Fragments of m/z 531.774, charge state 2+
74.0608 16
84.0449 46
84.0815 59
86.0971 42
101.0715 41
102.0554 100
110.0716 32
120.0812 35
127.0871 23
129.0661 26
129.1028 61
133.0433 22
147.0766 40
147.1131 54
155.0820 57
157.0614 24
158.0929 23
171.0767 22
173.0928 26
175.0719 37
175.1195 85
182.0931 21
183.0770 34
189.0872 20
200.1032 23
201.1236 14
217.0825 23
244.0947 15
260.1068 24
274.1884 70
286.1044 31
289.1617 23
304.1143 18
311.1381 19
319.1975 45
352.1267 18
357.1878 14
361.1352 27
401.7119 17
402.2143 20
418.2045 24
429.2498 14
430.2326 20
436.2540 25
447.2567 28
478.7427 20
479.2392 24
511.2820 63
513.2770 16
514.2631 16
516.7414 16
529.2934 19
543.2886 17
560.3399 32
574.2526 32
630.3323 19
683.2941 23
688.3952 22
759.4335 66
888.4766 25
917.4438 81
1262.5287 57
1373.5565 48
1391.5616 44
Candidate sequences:
1. SSEAQIQATK (0.99)
PTMs: none
Elemental formula: C43H75N13O18
Calculated mass: 1061.5353 Da
Explained intensity: 39%
Bonds covered: 7 of 9
Source protein: DUF2000 domain-containing protein (HWQ14_21565, A0A7H8UN24)
Species: Enterobacter cloacae
Order not shown by the fragments: A8-T9
Fragment matches:
147.1131  y1
319.1975  y3
447.2567  y4
560.3399  y5
688.3952  y6
759.4335  y7
888.4766  y8
175.0719  b2
304.1143  b3
129.1028  y1-H2O
429.2498  y4-H2O
430.2326  y4-NH3
157.0614  b2-H2O
286.1044  b3-H2O
147.0766  a2
74.0608  immonium T
84.0449  immonium E-H2O
84.0815  immonium K-NH3
86.0971  immonium L/I
101.0715  immonium Q
102.0554  immonium E

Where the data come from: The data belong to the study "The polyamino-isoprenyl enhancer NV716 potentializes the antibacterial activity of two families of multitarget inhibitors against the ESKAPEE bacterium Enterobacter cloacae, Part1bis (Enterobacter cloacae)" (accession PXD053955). Source organism: Enterobacter cloacae. Cells treated overnight with probe plus NV716 were bead-lysed, clicked to desthiobiotin-PEG3-azide and enriched on streptavidin. Proteins ran briefly into a NuPAGE gel and were trypsin digested. LC-MS/MS ran on a Q Exactive Plus with HCD, label-free quantification. Experimental condition: strain: ATCC 23355; material: cell lysate; extract: streptavidin enrichment of click-labelled proteins. Digestion enzyme: trypsin. Acquisition was done on Q Exactive Plus. These are deconvoluted peaks, so an ion of higher charge, the precursor included, can appear at its 1+ m/z.